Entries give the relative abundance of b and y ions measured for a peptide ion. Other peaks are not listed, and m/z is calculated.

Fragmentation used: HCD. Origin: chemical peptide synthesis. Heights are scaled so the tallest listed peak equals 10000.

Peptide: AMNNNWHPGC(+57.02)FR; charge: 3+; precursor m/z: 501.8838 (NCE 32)
[175.12, 746] [y1]
[203.08, 932] [b2]
[317.13, 87] [b3]
[318.65, 901] [y5++]
[322.19, 207] [y2]
[387.18, 1109] [y6++]
[480.22, 380] [y7++]
[482.22, 224] [y3]
[537.24, 539] [y8++]
[539.24, 724] [y4]
[594.26, 934] [y9++]
[636.29, 10000] [y5]
[651.28, 2815] [y10++]
[716.80, 411] [y11++]
[773.35, 2332] [y6]
[959.43, 706] [y7]
[1073.47, 262] [y8]

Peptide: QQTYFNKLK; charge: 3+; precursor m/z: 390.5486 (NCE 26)
[147.11, 3191] [y1]
[251.67, 1044] [y4++]
[257.12, 691] [b2]
[260.20, 2778] [y2]
[325.21, 4731] [y5++]
[358.17, 795] [b3]
[388.29, 3074] [y3]
[406.74, 5225] [y6++]
[457.26, 3623] [y7++]
[502.33, 8701] [y4]
[512.27, 1493] [b8++]
[521.24, 281] [b4]
[649.40, 10000] [y5]
[812.47, 1615] [y6]
[913.51, 266] [y7]

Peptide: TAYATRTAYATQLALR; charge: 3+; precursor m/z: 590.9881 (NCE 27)
[173.09, 2089] [b2]
[175.12, 181] [y1]
[236.67, 17] [y4++]
[288.20, 161] [y2]
[300.70, 64] [y5++]
[332.67, 42] [b6++]
[336.16, 411] [b3]
[351.22, 237] [y6++]
[359.24, 647] [y3]
[383.20, 87] [b7++]
[386.74, 42] [y7++]
[407.19, 121] [b4]
[418.72, 161] [b8++]
[468.27, 44] [y8++]
[472.32, 1129] [y4]
[500.25, 184] [b9++]
[508.24, 22] [b5]
[535.77, 109] [b10++]
[586.29, 91] [b11++]
[600.38, 890] [y5]
[632.36, 134] [y11++]
[650.32, 47] [b12++]
[664.34, 348] [b6]
[682.89, 1096] [y12++]
[701.43, 980] [y6]
[706.86, 41] [b13++]
[718.40, 3152] [y13++]
[765.39, 96] [b7]
[772.47, 624] [y7]
[799.94, 10000] [y14++]
[835.45, 837] [y15++]
[836.43, 614] [b8]
[935.53, 311] [y8]
[999.49, 323] [b9]
[1006.57, 34] [y9]
[1070.53, 392] [b10]
[1107.62, 43] [y10]
[1171.57, 100] [b11]
[1299.63, 50] [b12]

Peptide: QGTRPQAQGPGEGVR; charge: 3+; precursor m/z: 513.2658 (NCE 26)
[175.12, 1345] [y1]
[186.09, 1466] [b2]
[287.14, 443] [b3]
[307.67, 6948] [y6++]
[331.21, 1215] [y3]
[336.18, 3650] [y7++]
[370.20, 625] [b7++]
[434.23, 551] [b8++]
[460.25, 478] [y4]
[517.27, 2920] [y5]
[548.28, 1246] [y11++]
[614.33, 5991] [y6]
[626.33, 7910] [y12++]
[671.35, 10000] [y7]
[676.86, 1899] [y13++]
[682.34, 645] [b14++]
[705.37, 2756] [y14++]
[799.41, 1075] [y8]
[870.44, 659] [y9]

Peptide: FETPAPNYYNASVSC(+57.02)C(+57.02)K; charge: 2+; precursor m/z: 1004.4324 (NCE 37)
[147.11, 354] [y1]
[277.12, 7856] [b2]
[307.14, 5908] [y2]
[378.17, 1556] [b3]
[463.20, 215] [y8++]
[467.17, 4221] [y3]
[554.21, 10000] [y4]
[653.27, 2751] [y5]
[731.81, 1213] [y12++]
[740.31, 5166] [y6]
[811.34, 4019] [y7]
[925.39, 4590] [y8]
[1088.45, 3630] [y9]
[1251.51, 1949] [y10]
[1365.56, 1475] [y11]
[1462.61, 2480] [y12]
[1533.65, 503] [y13]